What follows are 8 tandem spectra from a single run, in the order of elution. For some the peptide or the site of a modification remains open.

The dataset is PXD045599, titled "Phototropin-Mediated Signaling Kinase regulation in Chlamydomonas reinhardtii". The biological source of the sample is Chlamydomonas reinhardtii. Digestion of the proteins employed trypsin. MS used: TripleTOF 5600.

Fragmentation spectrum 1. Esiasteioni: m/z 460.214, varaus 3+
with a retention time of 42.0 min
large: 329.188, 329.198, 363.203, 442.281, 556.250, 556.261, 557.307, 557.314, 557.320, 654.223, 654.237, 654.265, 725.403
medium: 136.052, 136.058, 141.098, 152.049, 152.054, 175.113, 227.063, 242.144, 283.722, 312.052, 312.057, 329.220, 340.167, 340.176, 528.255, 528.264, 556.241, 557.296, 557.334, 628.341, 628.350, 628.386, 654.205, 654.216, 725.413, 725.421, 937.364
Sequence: RGGS(+79.97)SEPADLPGR
Assignment confidence: more likely than not
Close rivals: RGGSS(+79.97)EPADLPGR [less likely]
Peak annotations for the first candidate: {"329.198": "y3", "340.176": "b4-H3PO4", "363.203": "y7++", "442.281": "y4", "556.250": "b6-H3PO4", "557.307": "y5", "628.341": "y6", "654.223": "b6", "725.403": "y7", "937.364": "b9"}

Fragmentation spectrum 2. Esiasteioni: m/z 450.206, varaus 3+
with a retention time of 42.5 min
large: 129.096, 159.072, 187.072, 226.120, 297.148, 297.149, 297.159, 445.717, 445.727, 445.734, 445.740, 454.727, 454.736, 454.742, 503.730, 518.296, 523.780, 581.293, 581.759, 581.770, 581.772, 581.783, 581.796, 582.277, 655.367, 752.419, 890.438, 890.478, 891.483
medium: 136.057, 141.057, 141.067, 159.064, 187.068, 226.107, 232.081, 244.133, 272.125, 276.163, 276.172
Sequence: ADGVSS(+79.97)PHELTR
Assignment confidence: more likely than not
Close rivals: ADGVS(+79.97)SPHELTR [less likely]
Peak annotations for the first candidate: {"187.072": "b2", "226.120": "internal GVS-H2O", "244.133": "internal GVS", "272.125": "internal DGV", "276.163": "y2", "454.736": "y8-H3PO4++", "503.730": "y8++", "518.296": "y4", "581.770": "y10++", "655.367": "y5", "752.419": "y6"}

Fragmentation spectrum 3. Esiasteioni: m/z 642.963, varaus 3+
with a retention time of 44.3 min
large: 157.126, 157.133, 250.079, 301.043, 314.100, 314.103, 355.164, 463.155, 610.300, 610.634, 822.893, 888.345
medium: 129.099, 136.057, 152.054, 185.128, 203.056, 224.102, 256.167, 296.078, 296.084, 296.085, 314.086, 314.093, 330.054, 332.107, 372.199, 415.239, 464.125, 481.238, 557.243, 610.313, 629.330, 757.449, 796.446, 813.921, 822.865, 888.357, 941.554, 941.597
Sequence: ALAGSKPSTKPAADAMES(+79.97)D
Assignment confidence: highly likely
Close rivals: -
Order not fixed by the main ion series: A1-L2, G4-K10, P11-E17, S18-D19
Peak annotations: {"157.133": "a2", "185.128": "b2", "256.167": "b3", "301.043": "y2", "332.107": "y3-H3PO4", "355.164": "internal PAAD", "463.155": "y4-H3PO4", "557.243": "internal PAADAM", "610.300": "precursor-H3PO4+++", "610.634": "precursor-H3PO4+++ isotope", "813.921": "b17++", "822.893": "y17-H3PO4++", "888.345": "y9-H3PO4", "941.554": "b10"}

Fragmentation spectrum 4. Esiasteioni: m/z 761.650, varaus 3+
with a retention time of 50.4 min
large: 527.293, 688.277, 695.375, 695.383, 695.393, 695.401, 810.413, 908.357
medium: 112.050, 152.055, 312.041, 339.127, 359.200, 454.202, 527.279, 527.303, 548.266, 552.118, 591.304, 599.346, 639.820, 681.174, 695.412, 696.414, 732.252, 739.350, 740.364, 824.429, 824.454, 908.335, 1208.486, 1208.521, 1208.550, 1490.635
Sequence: HVAS(+79.97)TNFAPS(+79.97)GDDEPAPAPSR
Assignment confidence: about even
Close rivals: HVAST(+79.97)NFAPS(+79.97)GDDEPAPAPSR [about even]
Peak annotations for the first candidate: {"359.200": "y3", "527.293": "y5", "681.174": "internal PS(+79.97)GDDE", "688.277": "y13++", "695.383": "y7", "739.350": "b7-H3PO4", "824.429": "y8", "908.357": "b8"}

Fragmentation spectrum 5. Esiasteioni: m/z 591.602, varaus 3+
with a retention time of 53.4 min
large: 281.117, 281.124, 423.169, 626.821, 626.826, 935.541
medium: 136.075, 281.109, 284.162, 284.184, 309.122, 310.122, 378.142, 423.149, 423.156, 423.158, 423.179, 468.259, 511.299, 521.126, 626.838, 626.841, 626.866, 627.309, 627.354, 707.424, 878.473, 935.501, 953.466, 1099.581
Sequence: (-17.03)-QGS(+79.97)ANPGYGGGGPVNLHK
Assignment confidence: highly likely
Close rivals: -
Order not fixed by the main ion series: Q1-N5, P6-Y8, P13-V14, N15-K18
Peak annotations: {"136.075": "imm(Y)", "309.122": "b4-H3PO4", "423.158": "b5-H3PO4", "468.259": "y10++", "511.299": "y4", "626.826": "y13++", "707.424": "y6", "878.473": "y9", "935.501": "y10"}

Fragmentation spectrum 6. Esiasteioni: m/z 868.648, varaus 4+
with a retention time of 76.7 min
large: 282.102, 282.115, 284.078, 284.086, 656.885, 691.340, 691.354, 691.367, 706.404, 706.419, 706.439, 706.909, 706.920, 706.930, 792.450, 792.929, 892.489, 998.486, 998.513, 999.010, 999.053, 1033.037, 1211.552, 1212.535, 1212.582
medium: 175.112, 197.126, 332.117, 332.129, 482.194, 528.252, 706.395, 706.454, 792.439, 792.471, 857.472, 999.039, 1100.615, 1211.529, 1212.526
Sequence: VPM(+15.99)S(+79.97)PVGSDDEVPS(+79.97)DAEGDVPVVGIRPSGGAFR
Assignment confidence: less likely
Close rivals: VPM(+15.99)SPVGS(+79.97)DDEVPS(+79.97)DAEGDVPVVGIRPSGGAFR [less likely]
Peak annotations for the first candidate: {"197.126": "b2", "656.885": "y13++", "691.354": "y7", "706.419": "y14++", "792.439": "y16++", "892.489": "y18++", "1033.037": "y21-H3PO4++", "1211.529": "b12-H3PO4", "1212.526": "b12-H3PO4 isotope", "1212.535": "b12-H3PO4 isotope"}

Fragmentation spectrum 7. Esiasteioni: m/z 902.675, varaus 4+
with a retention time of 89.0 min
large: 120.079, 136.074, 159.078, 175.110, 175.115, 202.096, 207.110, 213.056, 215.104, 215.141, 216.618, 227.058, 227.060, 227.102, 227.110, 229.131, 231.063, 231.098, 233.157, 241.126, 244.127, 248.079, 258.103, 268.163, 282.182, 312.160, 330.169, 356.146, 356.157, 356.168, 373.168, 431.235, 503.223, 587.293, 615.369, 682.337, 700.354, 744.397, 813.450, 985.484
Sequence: (+42.01)-ATIDKEIFDDSTEDALPEEFSYM(+15.99)SAEAIQQR
Assignment confidence: about even
Close rivals: -
Peak annotations: {"120.079": "imm(F)", "136.074": "imm(Y)", "215.104": "b2", "282.182": "internal ALP", "312.160": "internal TID-H2O", "330.169": "internal TID", "356.146": "internal PEE", "431.235": "y3", "615.369": "y5", "682.337": "b6-H2O", "700.354": "b6", "744.397": "y6", "813.450": "b7"}

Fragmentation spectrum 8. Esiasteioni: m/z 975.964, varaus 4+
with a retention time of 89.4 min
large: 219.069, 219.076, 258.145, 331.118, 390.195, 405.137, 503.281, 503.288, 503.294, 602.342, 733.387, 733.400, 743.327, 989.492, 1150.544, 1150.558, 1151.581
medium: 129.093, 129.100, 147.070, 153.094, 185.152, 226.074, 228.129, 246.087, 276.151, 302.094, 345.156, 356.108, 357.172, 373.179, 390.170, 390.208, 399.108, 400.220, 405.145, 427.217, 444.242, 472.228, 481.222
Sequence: M(+15.99)AGEIKDEVIDADDSLEEDFKAEAISSENMVLNEK
Assignment confidence: about even
Close rivals: -
Peak annotations: {"129.100": "y1-H2O", "219.076": "b2", "258.145": "y2-H2O", "276.151": "y2", "302.094": "internal DAD", "345.156": "internal NMV", "357.172": "internal LNE", "390.195": "y3", "405.145": "b4", "503.281": "y4", "602.342": "y5", "733.387": "y6", "743.327": "b7-H2O", "1150.544": "y10"}